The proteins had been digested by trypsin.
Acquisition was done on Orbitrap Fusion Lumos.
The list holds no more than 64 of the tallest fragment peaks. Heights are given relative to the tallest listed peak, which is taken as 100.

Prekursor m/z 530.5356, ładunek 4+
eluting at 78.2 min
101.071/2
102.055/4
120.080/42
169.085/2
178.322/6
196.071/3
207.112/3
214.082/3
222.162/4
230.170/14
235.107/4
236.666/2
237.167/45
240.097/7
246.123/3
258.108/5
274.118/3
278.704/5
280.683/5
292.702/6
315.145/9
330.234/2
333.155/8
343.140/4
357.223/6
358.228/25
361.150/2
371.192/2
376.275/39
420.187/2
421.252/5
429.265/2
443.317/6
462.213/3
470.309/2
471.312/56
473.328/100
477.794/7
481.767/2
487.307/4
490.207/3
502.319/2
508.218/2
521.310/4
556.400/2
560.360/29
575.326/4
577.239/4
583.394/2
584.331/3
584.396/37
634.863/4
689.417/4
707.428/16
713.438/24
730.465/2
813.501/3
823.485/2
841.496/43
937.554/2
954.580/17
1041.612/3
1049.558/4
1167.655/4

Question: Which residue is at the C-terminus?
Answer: The residue is lysine (K).

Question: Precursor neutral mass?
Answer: Mass (neutral) 2118.113 Da, computed as (m/z − 1.00728) × 4.

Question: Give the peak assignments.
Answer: 376.275: y1, 473.328: y2, 237.167: y2++, 560.360: y3, 280.683: y3++, 707.428: y4, 358.228: b1, 471.312: b2, 584.396: b3, 713.438: b4, 841.496: b5, 954.580: b6, 1041.612: b7, 689.417: y4-H2O, 823.485: b5-H2O, 937.554: b6-NH3, 1167.655: b9-H3PO4, 330.234: a1, 443.317: a2, 556.400: a3, 813.501: a5, 207.112: int FS-CO, 235.107: int FS, 240.097: int EQ-H2O, 258.108: int EQ, 371.192: int IEQ, 101.071: Imm-Q, 102.055: Imm-E, 120.080: Imm-F, 230.170: tag ion

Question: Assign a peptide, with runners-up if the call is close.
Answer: [+229.1629]-QIIEQLSS[+79.9663]GFFSPK[+229.1629] (prob. 0.98)

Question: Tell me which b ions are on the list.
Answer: b1, b2, b3, b4, b5, b6 and b7.

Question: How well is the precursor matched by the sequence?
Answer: From the calculated m/z, 530.5365, an error of -1.7 ppm follows.